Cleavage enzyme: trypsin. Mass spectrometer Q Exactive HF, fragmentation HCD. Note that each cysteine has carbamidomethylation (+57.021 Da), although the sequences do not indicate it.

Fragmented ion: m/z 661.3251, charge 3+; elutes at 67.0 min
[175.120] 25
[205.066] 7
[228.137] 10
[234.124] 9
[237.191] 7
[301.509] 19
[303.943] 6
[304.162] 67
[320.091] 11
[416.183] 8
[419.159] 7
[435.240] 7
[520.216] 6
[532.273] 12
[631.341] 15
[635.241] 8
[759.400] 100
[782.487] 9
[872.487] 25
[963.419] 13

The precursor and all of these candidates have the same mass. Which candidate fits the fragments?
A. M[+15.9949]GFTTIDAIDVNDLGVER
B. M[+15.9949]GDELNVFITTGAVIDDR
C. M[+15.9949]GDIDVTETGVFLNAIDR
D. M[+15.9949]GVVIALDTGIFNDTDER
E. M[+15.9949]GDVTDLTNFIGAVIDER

It's E: M[+15.9949]GDVTDLTNFIGAVIDER. b and y ion matches: 3 for A, 3 for B, 3 for C, 3 for D and 12 for E.

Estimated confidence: secure
Matched peaks: y_7 at 759.400, y_2 at 304.162, y_1 at 175.120, y_8 at 872.487, y_5 at 631.341, b_9 at 963.419, y_4 at 532.273, b_3 at 320.091, GAV internal at 228.137, b_6 at 635.241, b_4 at 419.159, b_2 at 205.066, b_5 at 520.216